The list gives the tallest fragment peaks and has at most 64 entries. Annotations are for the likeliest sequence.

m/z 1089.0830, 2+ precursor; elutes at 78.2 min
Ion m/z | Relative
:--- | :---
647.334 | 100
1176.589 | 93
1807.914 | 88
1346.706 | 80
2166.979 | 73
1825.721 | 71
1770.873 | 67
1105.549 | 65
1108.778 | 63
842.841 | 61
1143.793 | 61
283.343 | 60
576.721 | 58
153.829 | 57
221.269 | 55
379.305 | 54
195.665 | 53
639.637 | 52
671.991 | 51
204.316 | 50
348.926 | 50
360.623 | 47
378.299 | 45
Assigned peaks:
- 647.334: y6
- 1105.549: y11
- 1176.589: y12 +A
- 1346.706: y14 +GI
- 1807.914: y18
Candidate: KAGIANLYGIAGSTNVTGDQVK
Confidence: 0.60
Could also be: anything else, probability 0.40

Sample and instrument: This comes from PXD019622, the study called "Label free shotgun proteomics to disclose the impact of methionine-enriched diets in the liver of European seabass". This sample is of Dicentrarchus labrax origin. Proteins were proteolysed with trypsin. Spectra from Q Exactive.